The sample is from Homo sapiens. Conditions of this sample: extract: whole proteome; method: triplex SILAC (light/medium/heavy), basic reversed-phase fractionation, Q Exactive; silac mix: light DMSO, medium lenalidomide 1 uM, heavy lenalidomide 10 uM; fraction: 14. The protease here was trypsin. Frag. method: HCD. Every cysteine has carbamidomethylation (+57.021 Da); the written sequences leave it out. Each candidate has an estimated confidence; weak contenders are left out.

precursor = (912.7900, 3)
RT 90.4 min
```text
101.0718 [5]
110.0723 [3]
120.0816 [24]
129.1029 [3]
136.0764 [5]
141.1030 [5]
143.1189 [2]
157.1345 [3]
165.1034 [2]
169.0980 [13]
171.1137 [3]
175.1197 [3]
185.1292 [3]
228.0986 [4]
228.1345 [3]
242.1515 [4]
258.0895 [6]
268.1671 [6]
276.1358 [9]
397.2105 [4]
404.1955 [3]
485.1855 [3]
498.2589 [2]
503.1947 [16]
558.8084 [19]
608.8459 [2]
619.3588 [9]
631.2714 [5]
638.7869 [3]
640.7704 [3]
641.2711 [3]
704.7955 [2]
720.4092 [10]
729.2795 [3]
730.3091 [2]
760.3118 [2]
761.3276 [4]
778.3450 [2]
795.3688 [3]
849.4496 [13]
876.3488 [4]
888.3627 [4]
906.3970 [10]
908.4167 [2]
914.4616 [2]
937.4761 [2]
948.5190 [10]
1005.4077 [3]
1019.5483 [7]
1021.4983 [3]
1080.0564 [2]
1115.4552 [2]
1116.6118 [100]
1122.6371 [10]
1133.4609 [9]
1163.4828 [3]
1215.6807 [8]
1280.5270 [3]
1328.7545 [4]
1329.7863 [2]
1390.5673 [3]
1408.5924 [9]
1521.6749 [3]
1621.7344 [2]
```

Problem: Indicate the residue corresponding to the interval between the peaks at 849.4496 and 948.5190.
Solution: They sit 99.0694 apart, and that matches valine (V) (residue mass 99.0684).

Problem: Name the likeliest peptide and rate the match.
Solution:
1) ASSPCPEFEQFQIVPAVETPYLAR	confident, 99%

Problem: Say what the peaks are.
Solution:
- 101.0718: Imm-Q
- 120.0816: Imm-F
- 136.0764: Imm-Y
- 141.1030: internal-PA-CO
- 143.1189: internal-AV-CO
- 157.1345: internal-LA-CO
- 169.0980: internal-PA
- 171.1137: internal-AV
- 175.1197: y1+
- 185.1292: internal-LA
- 228.0986: b3-H2O+
- 242.1515: internal-QI
- 258.0895: internal-PC
- 268.1671: internal-VPA
- 276.1358: internal-QF
- 397.2105: internal-PAVE
- 404.1955: internal-QFQ
- 485.1855: b5-H2O+
- 498.2589: internal-PAVET
- 503.1947: b5+
- 558.8084: y10++
- 619.3588: y5+
- 631.2714: internal-PEFEQ
- 720.4092: y6+
- 778.3450: internal-PEFEQF
- 849.4496: y7+
- 876.3488: b8+
- 948.5190: y8+
- 1005.4077: b9+
- 1019.5483: y9+
- 1115.4552: b10-H2O+
- 1116.6118: y10+
- 1133.4609: b10+
- 1215.6807: y11+
- 1280.5270: b11+
- 1328.7545: y12+
- 1390.5673: b12-H2O+
- 1408.5924: b12+
- 1521.6749: b13+